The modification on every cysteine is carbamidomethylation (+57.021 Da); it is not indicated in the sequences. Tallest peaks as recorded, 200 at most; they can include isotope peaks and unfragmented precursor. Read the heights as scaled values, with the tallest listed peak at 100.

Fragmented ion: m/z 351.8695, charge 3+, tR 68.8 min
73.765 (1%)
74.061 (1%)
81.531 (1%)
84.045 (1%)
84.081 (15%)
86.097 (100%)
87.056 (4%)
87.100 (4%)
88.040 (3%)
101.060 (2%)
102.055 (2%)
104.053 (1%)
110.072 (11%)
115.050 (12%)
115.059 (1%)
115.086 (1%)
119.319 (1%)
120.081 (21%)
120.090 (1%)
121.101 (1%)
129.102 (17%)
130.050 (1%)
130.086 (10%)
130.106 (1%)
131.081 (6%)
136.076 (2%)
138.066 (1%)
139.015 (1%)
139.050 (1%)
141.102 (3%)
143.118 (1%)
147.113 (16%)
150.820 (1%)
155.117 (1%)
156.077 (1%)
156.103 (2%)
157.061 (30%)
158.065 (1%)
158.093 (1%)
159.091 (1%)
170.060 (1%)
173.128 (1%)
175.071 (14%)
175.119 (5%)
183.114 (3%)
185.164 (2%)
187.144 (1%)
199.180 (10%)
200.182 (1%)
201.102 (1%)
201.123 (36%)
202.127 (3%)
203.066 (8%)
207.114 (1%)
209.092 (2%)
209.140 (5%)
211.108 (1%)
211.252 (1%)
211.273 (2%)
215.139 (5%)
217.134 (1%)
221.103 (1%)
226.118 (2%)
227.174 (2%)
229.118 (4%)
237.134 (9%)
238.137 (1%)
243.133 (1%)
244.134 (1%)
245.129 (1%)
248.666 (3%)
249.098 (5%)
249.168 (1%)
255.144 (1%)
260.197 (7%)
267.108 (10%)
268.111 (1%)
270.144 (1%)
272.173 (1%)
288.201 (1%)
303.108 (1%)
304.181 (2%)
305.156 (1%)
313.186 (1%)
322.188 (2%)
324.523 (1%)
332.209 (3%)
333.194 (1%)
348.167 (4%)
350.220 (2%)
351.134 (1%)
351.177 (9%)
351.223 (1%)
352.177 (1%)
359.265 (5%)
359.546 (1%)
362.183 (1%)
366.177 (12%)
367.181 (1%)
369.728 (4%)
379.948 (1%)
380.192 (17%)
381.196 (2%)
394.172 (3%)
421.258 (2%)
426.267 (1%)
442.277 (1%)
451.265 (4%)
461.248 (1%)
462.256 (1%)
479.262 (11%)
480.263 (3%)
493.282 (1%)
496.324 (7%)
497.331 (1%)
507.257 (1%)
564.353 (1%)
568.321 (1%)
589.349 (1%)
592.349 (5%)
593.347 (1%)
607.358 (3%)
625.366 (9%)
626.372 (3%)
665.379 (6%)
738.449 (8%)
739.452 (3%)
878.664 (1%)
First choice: SDILEHVLK 0.99
Calculated monoisotopic mass: 1052.5866 Da | Precursor mass error: +0.1 ppm | Intensity explained: 70% | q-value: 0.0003 | Stretches of unproven order: S1-D2
Ions assigned: 74.061: y1++; 84.045: imm. E-H2O; 84.081: imm. K-NH3; 86.097: imm. L/I; 87.100: imm. L/I iso1; 88.040: imm. D; 102.055: imm. E; 110.072: imm. H; 129.102: y1-H2O+; 130.086: y1-NH3+; 130.106: y1-H2O+ iso1; 147.113: y1+; 175.071: a2+; 199.180: internal-IL-CO; 200.182: internal-IL-CO iso1; 201.123: internal-DI-CO; 202.127: internal-DI-CO iso1; 203.066: b2+; 209.140: internal-HV-CO; 215.139: internal-LE-CO; 227.174: internal-IL; 229.118: internal-DI; 237.134: internal-HV; 238.137: internal-HV iso1; 243.133: internal-LE; 248.666: y4++; 249.098: internal-EH-H2O; 249.168: y4++ iso1; 260.197: y2+; 267.108: internal-EH; 268.111: internal-EH iso1; 304.181: y5-H2O++; 313.186: y5++; 348.167: internal-EHV-H2O; 350.220: internal-HVL; 351.223: internal-HVL iso1; 359.265: y3+; 362.183: internal-LEH-H2O; 366.177: internal-EHV; 367.181: internal-EHV iso1; 369.728: y6++; 380.192: internal-LEH; 381.196: internal-LEH iso1; 426.267: y7++; 479.262: internal-LEHV; 480.263: internal-LEHV iso1; 496.324: y4+; 497.331: y4+ iso1; 607.358: y5-H2O+; 625.366: y5+; 626.372: y5+ iso1; 738.449: y6+; 739.452: y6+ iso1

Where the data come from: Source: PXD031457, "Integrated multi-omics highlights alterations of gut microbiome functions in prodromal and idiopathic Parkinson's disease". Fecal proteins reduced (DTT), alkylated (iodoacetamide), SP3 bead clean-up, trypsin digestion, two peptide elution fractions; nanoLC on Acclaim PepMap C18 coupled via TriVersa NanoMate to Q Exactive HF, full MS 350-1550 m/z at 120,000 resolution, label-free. Enzyme: trypsin. The instrument was Q Exactive HF.